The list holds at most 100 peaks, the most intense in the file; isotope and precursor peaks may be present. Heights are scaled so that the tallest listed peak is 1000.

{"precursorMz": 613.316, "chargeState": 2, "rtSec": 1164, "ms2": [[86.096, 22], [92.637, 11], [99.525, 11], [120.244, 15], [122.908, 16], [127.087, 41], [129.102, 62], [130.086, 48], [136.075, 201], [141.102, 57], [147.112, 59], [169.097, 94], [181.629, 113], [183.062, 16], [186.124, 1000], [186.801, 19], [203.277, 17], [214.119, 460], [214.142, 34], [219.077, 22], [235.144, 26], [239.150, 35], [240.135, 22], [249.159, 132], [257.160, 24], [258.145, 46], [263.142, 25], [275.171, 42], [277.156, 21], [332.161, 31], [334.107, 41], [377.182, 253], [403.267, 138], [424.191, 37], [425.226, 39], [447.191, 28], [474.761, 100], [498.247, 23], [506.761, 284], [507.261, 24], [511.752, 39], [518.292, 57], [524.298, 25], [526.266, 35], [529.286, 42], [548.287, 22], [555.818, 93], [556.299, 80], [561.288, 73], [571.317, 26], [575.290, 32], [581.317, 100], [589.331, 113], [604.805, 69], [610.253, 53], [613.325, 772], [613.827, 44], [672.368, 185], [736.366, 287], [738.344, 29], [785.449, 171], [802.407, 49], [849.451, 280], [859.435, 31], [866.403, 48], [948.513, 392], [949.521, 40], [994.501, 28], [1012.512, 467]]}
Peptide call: NVYIM[Oxidation]ADKQK
Match probability: 99%
Alternative assignments: nothing close
PTMs: oxidation on M5
Bonds covered: 9 of 9
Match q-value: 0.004
From protein: Green fluorescent protein (GFP, P42212)
Protein positions: 149-158
Organism: Aequorea victoria
Observed mass: 1224.617 Da
Peptide ends: one end was not made by the enzyme
Peak labels:
147.11: y1
275.17: y2
403.27: y3
518.29: y4
589.33: y5
736.37: y6
849.45: y7
425.23: y7++
1012.51: y8
506.76: y8++
556.30: y9++
214.12: b2
377.18: b3
129.10: y1-H2O
130.09: y1-NH3
257.16: y2-H2O
258.15: y2-NH3
571.32: y5-H2O
672.37: y6-CH4SO
785.45: y7-CH4SO
948.51: y8-CH4SO
994.50: y8-H2O
474.76: y8-CH4SO++
498.25: y8-NH3++
524.30: y9-CH4SO++
186.12: a2
581.32: p-CH4SO++
604.81: p-NH3++
235.14: internal-VY-CO
249.16: internal-YI-CO
263.14: internal-VY
277.16: internal-YI
334.11: internal-M[Oxidation]AD
424.19: internal-YIM[Oxidation]
447.19: internal-IM[Oxidation]AD
86.10: L/I immonium
136.08: Y immonium
507.26: y8++ M+1
949.52: y8-CH4SO M+1

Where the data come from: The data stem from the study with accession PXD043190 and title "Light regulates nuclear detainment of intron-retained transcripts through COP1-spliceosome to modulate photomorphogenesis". Source species: Arabidopsis thaliana. Sample conditions: genotype: DCS1 overexpression (YFP tag); treatment: immunoprecipitation bait DCS1 (YFP tag). Enzyme used for proteolysis: trypsin. MS2 spectra: HCD, acquired on Orbitrap Fusion.